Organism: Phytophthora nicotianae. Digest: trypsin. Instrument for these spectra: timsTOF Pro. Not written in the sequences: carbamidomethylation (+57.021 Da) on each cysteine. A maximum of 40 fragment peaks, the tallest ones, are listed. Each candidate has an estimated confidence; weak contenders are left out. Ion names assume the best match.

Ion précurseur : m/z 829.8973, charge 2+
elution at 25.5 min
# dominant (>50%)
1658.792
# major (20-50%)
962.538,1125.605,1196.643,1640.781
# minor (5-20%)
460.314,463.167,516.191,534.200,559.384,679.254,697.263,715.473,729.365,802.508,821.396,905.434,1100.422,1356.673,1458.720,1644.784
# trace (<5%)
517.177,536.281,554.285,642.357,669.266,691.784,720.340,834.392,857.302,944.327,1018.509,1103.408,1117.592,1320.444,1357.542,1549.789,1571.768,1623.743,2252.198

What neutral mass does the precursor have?
Neutral mass: 1657.780 Da; formula: (m/z − 1.00728) × 2.

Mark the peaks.
y4+ (460.31), y5+ (559.38), y7+ (715.47), y8+ (802.51), y9+ (962.54), y10+ (1125.61), y11+ (1196.64), y12+ (1356.67), y13++ (729.37), y14+ (1571.77), b4+ (463.17), b5+ (534.20), b6+ (697.26), b7+ (857.30), b8+ (944.33), b10+ (1100.42), b5-H2O+ (516.19), b5-NH3+ (517.18), b6-H2O+ (679.25), a6+ (669.27), prec-NH3++ (821.40), prec+ (1658.79)

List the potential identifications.
SNTCAYCSGVVTVLK
Confidence in the match: near certain, 99%

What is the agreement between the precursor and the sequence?
Calculated m/z: 829.8975; error: -0.2 ppm.

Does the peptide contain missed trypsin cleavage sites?
No site was missed.

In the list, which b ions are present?
b4, b5, b6, b7, b8 and b10.

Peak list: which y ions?
y4, y5, y7, y8, y9, y10, y11, y12, y13 and y14.